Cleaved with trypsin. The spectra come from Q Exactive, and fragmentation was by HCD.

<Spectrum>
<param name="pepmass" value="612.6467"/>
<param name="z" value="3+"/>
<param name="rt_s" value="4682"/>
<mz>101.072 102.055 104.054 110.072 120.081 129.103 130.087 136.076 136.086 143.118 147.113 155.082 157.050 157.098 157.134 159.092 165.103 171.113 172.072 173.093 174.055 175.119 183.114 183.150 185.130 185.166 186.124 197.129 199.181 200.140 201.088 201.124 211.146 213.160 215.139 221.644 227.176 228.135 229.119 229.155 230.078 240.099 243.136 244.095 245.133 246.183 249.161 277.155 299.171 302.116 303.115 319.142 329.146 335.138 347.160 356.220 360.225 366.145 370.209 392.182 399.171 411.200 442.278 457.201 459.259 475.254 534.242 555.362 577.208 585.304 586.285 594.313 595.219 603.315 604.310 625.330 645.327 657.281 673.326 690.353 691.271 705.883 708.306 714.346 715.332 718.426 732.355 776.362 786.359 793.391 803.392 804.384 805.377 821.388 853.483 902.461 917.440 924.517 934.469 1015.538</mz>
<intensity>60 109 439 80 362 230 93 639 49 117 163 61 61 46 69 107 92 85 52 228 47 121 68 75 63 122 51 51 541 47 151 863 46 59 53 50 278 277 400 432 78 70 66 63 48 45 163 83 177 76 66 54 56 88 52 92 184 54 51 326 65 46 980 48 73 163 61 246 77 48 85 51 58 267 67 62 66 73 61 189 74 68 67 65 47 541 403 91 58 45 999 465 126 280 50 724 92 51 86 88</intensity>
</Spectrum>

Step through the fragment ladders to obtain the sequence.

The precursor ion at m/z 612.6467 carries charge 3+, so its neutral mass is 1834.918 Da.

Series: y; read from: C-terminus; start: water plus a proton (19.018):
y1 147.113: +128.095 = K
y2 246.183: +99.070 = V
y3 360.225: +114.042 = N
y4 475.254: +115.029 = D
y5 603.315: +128.061 = Q
y6 732.355: +129.040 = E
y7 803.392: +71.037 = A
y8 902.461: +99.069 = V
y9 1015.538: +113.077 = L/I
Intact peptide (MH+) less the final y ion: 820.39 = a gap, left open

The b-ion series, read from the N-terminus, with a start of 1.007 (one proton):
b2 227.176: +226.169 = possibly L/I + L/I
b3 356.220: +129.044 = E
b ion 690.353: +334.133 = a gap, left open
b ion 821.388: +131.035 = M
b ion 934.469: +113.081 = L/I

Putting the steps together: (226.169 Da)E(334.133 Da)MLVAEQDNVK. This is not a full sequence. Leu and Ile weigh the same, so both are written L.

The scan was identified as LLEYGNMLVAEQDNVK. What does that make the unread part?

LL accounts for the 226.169 gap (calc. 226.168).
YGN accounts for the 334.133 gap (calc. 334.128).
Its calculated mass is 1834.913 Da, and the precursor gives 1834.918.

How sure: firm
Peaks accounted for:
101.072,immonium Q
102.055,immonium E
104.054,immonium M
129.103,y1-H2O
130.087,y1-NH3
136.076,immonium Y
143.118,int. VA-CO
147.113,y1
171.113,int. VA
172.072,int. GN
173.093,int. AE-CO
185.166,int. LV-CO
199.181,a2
201.088,int. AE
213.160,int. LV
215.139,int. LE-CO
227.176,b2
229.155,y2-NH3
230.078,int. DN
243.136,int. LE
244.095,int. QD
245.133,int. ML
246.183,y2
303.115,int. GNM
329.146,int. AEQ
335.138,int. YGN
356.220,b3
360.225,y3
475.254,y4
585.304,y5-H2O
586.285,y5-NH3
603.315,y5
673.326,b6-NH3
690.353,b6
714.346,y6-H2O
715.332,y6-NH3
732.355,y6
786.359,y7-NH3
793.391,a7
803.392,y7
805.377,y14 2+
821.388,b7
902.461,y8
917.440,b8-NH3
934.469,b8
1015.538,y9